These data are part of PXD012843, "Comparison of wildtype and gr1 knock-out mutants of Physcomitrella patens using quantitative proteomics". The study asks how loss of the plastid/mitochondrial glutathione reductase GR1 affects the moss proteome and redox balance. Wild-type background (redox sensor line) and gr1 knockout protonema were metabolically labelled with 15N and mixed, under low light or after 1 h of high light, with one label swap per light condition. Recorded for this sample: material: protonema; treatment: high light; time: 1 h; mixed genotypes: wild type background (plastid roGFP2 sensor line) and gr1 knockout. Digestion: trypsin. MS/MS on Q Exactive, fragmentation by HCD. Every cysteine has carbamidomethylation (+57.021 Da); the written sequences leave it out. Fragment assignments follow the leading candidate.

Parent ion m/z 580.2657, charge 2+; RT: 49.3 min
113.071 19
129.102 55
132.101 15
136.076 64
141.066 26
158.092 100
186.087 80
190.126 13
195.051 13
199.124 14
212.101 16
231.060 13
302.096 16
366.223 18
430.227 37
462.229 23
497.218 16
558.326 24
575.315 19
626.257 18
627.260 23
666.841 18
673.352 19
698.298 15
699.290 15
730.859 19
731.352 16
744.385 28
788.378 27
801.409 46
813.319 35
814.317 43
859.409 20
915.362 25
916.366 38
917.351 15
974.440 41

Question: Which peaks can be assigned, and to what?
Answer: [(132.101, "y1"), (430.227, "y4"), (558.326, "y5"), (673.352, "y6"), (744.385, "y7"), (859.409, "y8"), (974.440, "y9"), (186.087, "b2"), (158.092, "a2"), (302.096, "int. ADD")]

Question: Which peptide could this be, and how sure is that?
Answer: NADDADKPNSL
Certainty: secure, 99%
Other possibilities: none